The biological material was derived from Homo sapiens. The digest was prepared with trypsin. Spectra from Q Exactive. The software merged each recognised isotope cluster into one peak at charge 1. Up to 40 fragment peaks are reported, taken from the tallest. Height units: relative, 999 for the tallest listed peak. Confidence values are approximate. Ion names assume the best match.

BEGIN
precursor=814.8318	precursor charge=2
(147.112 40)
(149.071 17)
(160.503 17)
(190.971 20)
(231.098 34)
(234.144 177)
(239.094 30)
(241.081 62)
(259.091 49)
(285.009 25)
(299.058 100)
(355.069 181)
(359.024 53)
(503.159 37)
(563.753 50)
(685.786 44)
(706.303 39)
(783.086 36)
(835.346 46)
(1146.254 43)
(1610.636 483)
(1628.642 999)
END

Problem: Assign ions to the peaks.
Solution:
147.112 y1
231.098 a2
234.144 y2
241.081 b2-H2O
259.091 b2
503.159 b4
563.753 y9²⁺
685.786 y11²⁺
706.303 y6
835.346 y7
1628.642 p

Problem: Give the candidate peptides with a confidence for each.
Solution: EEEDYKEENNDSK
Match confidence: 0.99

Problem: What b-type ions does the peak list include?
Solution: b2 and b4.

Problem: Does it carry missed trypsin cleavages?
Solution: 1, namely after K6.

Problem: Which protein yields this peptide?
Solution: Ribosome biogenesis protein BMS1 homolog (BMS1, Q14692), residues 647 to 659.